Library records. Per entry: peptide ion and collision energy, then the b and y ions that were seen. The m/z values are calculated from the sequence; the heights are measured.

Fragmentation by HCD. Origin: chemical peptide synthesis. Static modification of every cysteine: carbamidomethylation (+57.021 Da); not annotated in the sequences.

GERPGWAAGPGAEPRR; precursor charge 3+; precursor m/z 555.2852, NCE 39
175.119, 999 <y1+>
187.071, 210 <b2+>
214.640, 779 <y3++>
314.680, 60 <y5++>
342.167, 90 <b6++>
343.172, 509 <b3+>
377.685, 140 <b7++>
391.717, 679 <y7++>
413.204, 90 <b8++>
420.228, 589 <y8++>
428.273, 430 <y3+>
441.714, 60 <b9++>
455.746, 200 <y9++>
491.265, 210 <y10++>
497.247, 210 <b5+>
557.315, 50 <y4+>
584.305, 110 <y11++>
612.815, 260 <y12++>
628.353, 80 <y5+>
661.342, 929 <y13++>
683.326, 500 <b6+>
685.374, 260 <y6+>
745.368, 70 <b15++>
754.363, 909 <b7+>
782.427, 190 <y7+>
825.400, 300 <b8+>
839.448, 180 <y8+>
882.422, 549 <b9+>
910.485, 80 <y9+>
981.522, 70 <y10+>
1036.496, 60 <b11+>
1236.576, 200 <b13+>

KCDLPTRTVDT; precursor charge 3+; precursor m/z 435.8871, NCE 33
120.066, 999 <y1+>
235.092, 111 <y2+>
289.133, 99 <b2+>
395.209, 25 <y7++>
404.160, 358 <b3+>
486.750, 86 <b8++>
517.244, 197 <b4+>
536.284, 99 <b9++>
591.310, 62 <y5+>
593.798, 210 <b10++>
692.357, 86 <y6+>
789.410, 49 <y7+>
871.445, 25 <b7+>

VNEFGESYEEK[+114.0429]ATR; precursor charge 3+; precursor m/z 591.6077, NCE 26
175.119, 110 <y1+>
214.119, 549 <b2+>
276.167, 180 <y2+>
295.174, 50 <y4++>
343.161, 310 <b3+>
347.204, 310 <y3+>
359.696, 50 <y5++>
424.217, 50 <y6++>
490.230, 50 <b4+>
505.749, 100 <y7++>
549.265, 290 <y8++>
589.342, 240 <y4+>
613.786, 110 <y9++>
642.297, 999 <y10++>
676.294, 30 <b6+>
715.831, 939 <y11++>
718.384, 360 <y5+>
763.326, 60 <b7+>
780.352, 669 <y12++>
837.374, 649 <y13++>
847.427, 450 <y6+>
926.389, 10 <b8+>
1010.490, 230 <y7+>
1097.522, 340 <y8+>
1226.565, 60 <y9+>
1283.586, 160 <y10+>
1430.655, 40 <y11+>

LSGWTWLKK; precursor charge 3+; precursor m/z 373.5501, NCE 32
147.113, 449 <y1+>
201.123, 122 <b2+>
275.208, 775 <y2+>
338.213, 41 <y5++>
388.292, 449 <y3+>
431.253, 102 <y6++>
459.763, 102 <y7++>
503.279, 102 <y8++>
574.371, 510 <y4+>
675.419, 999 <y5+>
861.498, 143 <y6+>
918.520, 82 <y7+>

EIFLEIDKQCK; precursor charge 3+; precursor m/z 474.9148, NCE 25
147.113, 10 <y1+>
243.134, 70 <b2+>
282.152, 20 <y4++>
307.143, 20 <y2+>
339.666, 20 <y5++>
390.202, 40 <b3+>
396.208, 100 <y6++>
435.202, 10 <y3+>
460.729, 450 <y7++>
517.271, 589 <y8++>
563.297, 30 <y4+>
590.805, 999 <y9++>
647.347, 20 <y10++>
678.324, 60 <y5+>
791.408, 70 <y6+>
920.451, 80 <y7+>

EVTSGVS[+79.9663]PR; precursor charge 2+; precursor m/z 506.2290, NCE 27
175.119, 40 <y1+>
229.118, 320 <b2+>
272.172, 470 <y2+>
298.134, 10 <y5++>
330.166, 70 <b3+>
341.650, 110 <y6++>
392.173, 240 <y7++>
417.198, 10 <b4+>
439.170, 280 <y3+>
441.708, 10 <y8++>
538.238, 110 <y4+>
595.260, 719 <y5+>
682.292, 639 <y6+>
783.340, 999 <y7+>
882.408, 10 <y8+>

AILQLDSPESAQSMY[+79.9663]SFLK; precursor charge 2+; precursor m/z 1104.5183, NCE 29
147.113, 50 <y1+>
185.128, 310 <b2+>
260.197, 70 <y2+>
298.213, 200 <b3+>
426.271, 360 <b4+>
539.355, 220 <b5+>
654.382, 90 <b6+>
734.315, 80 <y12++>
737.327, 110 <y5+>
741.414, 70 <b7+>
868.367, 80 <y6+>
955.399, 380 <y7+>
1012.458, 70 <y17++>
1083.458, 80 <y8+>
1154.495, 120 <y9+>
1241.527, 380 <y10+>
1467.623, 999 <y12+>
1554.655, 450 <y13+>
1782.766, 280 <y15+>

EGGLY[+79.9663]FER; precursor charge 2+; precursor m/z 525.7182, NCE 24
175.119, 120 <y1+>
187.071, 20 <b2+>
244.093, 40 <b3+>
304.162, 140 <y2+>
357.177, 10 <b4+>
404.175, 360 <y5++>
432.686, 539 <y6++>
451.230, 599 <y3+>
461.197, 120 <y7++>
694.260, 999 <y4+>
807.344, 60 <y5+>
864.365, 80 <y6+>
921.387, 30 <y7+>

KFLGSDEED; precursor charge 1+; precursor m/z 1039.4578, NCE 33
263.087, 110 <y2+>
276.171, 305 <b2+>
389.255, 890 <b3+>
446.276, 341 <b4+>
533.308, 548 <b5+>
648.335, 999 <b6+>
651.210, 171 <y6+>
764.294, 597 <y7+>
777.378, 475 <b7+>
906.420, 621 <b8+>
911.363, 134 <y8+>

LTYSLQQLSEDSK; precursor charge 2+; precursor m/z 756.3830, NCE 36
147.113, 465 <y1+>
215.139, 674 <b2+>
234.145, 976 <y2+>
349.172, 534 <y3+>
478.214, 372 <y4+>
565.246, 976 <y5+>
678.330, 999 <y6+>
806.389, 209 <y7+>
934.448, 279 <y8+>
1047.532, 302 <y9+>
1134.564, 418 <y10+>
1297.627, 325 <y11+>

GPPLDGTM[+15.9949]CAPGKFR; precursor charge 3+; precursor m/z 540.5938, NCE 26
155.081, 160 <b2+>
252.134, 40 <b3+>
302.682, 10 <y5++>
365.218, 10 <b4+>
480.245, 10 <b5+>
570.768, 80 <y10++>
604.357, 90 <y5+>
628.282, 140 <y11++>
675.394, 10 <y6+>
684.824, 100 <y12++>
733.350, 999 <y13++>
835.424, 20 <y7+>
1140.529, 10 <y10+>

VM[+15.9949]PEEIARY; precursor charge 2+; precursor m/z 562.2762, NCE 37
182.081, 20 <y1+>
247.111, 140 <b2+>
338.182, 20 <y2+>
409.219, 50 <y3+>
439.224, 60 <y7++>
522.303, 110 <y4+>
651.346, 210 <y5+>
780.389, 150 <y6+>
877.441, 999 <y7+>